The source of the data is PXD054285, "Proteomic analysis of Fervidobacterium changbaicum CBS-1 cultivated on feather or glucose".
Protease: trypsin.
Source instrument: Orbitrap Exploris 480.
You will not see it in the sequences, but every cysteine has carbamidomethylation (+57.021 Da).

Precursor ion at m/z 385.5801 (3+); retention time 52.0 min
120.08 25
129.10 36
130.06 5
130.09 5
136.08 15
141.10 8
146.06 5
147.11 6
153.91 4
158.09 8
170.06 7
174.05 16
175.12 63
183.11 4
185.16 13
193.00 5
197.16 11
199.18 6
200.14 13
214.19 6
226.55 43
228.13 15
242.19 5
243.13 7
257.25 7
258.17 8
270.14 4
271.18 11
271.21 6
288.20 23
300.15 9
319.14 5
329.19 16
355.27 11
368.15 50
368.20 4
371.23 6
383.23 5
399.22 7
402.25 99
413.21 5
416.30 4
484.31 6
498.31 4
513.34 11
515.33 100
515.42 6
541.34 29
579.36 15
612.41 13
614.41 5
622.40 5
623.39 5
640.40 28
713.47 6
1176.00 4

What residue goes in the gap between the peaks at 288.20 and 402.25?
The gap equals 114.05 and corresponds to asparagine (N), which has a residue mass of 114.04.

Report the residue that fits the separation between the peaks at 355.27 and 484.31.
With a residue mass of 129.04, glutamate (E) matches the gap of 129.04.

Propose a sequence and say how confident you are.
KIIEGVINLR
Match probability: 0.99

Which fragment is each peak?
158.09 is y1-NH3; 175.12 is y1; 200.14 is internal IN-CO; 214.19 is a2; 228.13 is internal IN; 242.19 is b2; 243.13 is internal IE; 258.17 is y4 2+; 271.18 is b5 2+; 288.20 is y2; 300.15 is internal IEG; 355.27 is b3; 399.22 is internal IEGV; 402.25 is y3; 484.31 is b4; 498.31 is y4-NH3; 513.34 is a5; 515.33 is y4; 541.34 is b5; 612.41 is a6; 614.41 is y5; 622.40 is b6-H2O; 640.40 is b6

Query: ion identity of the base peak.
m/z 515.33, ion y4, the last 4 residues (INLR), charge 1+.